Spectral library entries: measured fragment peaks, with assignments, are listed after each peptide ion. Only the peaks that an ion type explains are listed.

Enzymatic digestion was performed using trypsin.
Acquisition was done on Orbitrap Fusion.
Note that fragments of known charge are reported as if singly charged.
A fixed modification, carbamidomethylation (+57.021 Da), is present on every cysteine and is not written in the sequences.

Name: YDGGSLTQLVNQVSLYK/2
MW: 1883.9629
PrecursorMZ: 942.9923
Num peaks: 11
129.102 34 y1-H2O
130.086 27 y1-NH3
136.076 100 Y immonium
147.113 47 y1
279.101 16 b2
310.175 41 y2
423.259 22 y3
510.293 33 y4
851.458 41 y7
950.526 39 y8
1292.702 41 y11
Assignment confidence: very strong